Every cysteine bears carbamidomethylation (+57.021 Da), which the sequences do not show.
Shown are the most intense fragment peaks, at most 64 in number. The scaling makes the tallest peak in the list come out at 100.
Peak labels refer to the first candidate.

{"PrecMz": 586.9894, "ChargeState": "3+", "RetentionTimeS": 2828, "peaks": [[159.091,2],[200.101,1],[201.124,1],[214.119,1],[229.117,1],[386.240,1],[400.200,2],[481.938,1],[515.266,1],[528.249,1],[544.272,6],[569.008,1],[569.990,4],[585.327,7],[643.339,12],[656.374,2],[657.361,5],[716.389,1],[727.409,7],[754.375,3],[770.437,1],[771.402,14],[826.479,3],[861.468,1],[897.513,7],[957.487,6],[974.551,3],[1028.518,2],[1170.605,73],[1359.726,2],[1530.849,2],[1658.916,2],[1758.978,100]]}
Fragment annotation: 201.12 a2; 229.12 b2; 716.39 y13^2+; 771.40 b14^2+; 1530.85 y14
Leading candidate: VEVAKDTIALRESEAK, 60%
Observed mass: 1757.946 Da

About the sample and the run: The biological source of the sample is Pseudomonas fluorescens. Pseudomonas fluorescens isolates from an apple packhouse that inhibit Listeria on solid media were profiled by whole-cell lysate proteomics to compare secretion system proteins, especially the type VI secretion system, among strains. Four strains were analysed. Sample details: material: cells; medium: BHI broth; time: 24 h growth; extract: whole-cell lysate, tryptic digest. The peptides result from digestion with trypsin. MS instrument: TripleTOF 6600.